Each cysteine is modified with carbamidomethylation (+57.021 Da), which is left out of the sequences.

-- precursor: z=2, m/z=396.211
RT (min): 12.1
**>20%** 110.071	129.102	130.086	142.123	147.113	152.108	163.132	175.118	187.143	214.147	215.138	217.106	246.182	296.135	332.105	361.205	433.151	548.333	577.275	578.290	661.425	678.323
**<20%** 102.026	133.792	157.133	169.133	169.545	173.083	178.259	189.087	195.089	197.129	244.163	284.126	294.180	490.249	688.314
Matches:
  LTSEDVK - confident
Mods: none
Theoretical neutral mass: 790.4072 Da
Explained intensity: 41%
Backbone bonds with an ion: 6 of 6
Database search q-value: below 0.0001
From protein: Lipoprotein LprA (lprA, P9WK55)
Observed mass: 790.407 Da
Residues the ladder does not order: none
Explained peaks:
129.102 → y1-H2O
130.086 → y1-NH3
147.113 → y1
187.143 → a2
197.129 → b2-H2O
215.138 → b2
246.182 → y2
361.205 → y3
490.249 → y4
577.275 → y5
678.323 → y6

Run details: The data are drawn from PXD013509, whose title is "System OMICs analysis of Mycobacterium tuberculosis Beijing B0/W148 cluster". Organism(s): Mycobacterium tuberculosis. Sample conditions: material: cells; medium: Middlebrook 7H9 with OADC; extract: whole-cell lysate, in-gel trypsin digest. Protein cleavage by trypsin. Instrument used: Q Exactive.